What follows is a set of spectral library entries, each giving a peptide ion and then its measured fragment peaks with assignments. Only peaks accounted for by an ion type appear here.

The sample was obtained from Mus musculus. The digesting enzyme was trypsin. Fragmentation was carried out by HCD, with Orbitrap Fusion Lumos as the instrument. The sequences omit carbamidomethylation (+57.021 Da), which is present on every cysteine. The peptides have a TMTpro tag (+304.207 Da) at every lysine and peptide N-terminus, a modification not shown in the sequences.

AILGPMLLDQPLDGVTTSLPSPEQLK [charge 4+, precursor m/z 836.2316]
1357.788=2944 b10 13C
1356.777=2668 b10
1228.734=1930 b9
1113.700=1482 b8
1102.642=5986 y7
1084.632=1154 y7-H2O
1000.621=2798 b7
918.559=3699 y5
887.536=8267 b6
692.461=1588 y3
659.442=10000 b4
602.421=4377 b3
564.404=2930 y2
552.327=2212 y7 2+ 13C
551.825=2041 y7 2+
489.336=2666 b2
459.784=3647 y5 2+
451.319=9556 y1
383.192=1360 internal PLDG
376.251=1677 b1
355.161=1226 internal PEQ
326.171=2600 internal PLD
242.150=873 internal QL
227.102=1252 internal PE
199.108=1063 internal PE-CO
185.092=1572 internal PS
157.097=736 internal GV
Certainty: 99%

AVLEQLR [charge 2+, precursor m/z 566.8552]
845.507=4461 b5
757.457=2543 y6
717.447=6977 b4
588.404=4836 b3
475.320=5623 b2
416.262=5573 y3
376.252=4089 b1
305.216=2336 whole tag
271.177=1722 y2-NH3
175.119=10000 y1
158.092=1716 y1-NH3
Certainty: 99%

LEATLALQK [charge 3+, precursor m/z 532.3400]
903.549=4202 b6
832.512=2896 b5
814.501=995 b5-H2O
763.501=1104 y4
719.427=8818 b4
701.416=7267 b4-H2O
692.464=2511 y3
618.379=3261 b3
579.379=5776 y2
562.353=3418 y2-NH3
561.370=814 y2-H2O
547.342=2303 b2
451.320=10000 y1
418.299=2336 b1
305.215=2638 whole tag
281.679=1597 y2-NH3 2+
Certainty: 99%

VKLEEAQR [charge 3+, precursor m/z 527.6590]
745.384=2496 y6
639.900=4787 b6 2+
604.382=8538 b5 2+
589.348=3135 y7 2+
539.860=5456 b4 2+
503.258=4625 y4
418.797=3395 b2 2+
404.283=3135 b1
374.215=8517 y3
305.215=3691 whole tag
175.119=10000 y1
Certainty: 99%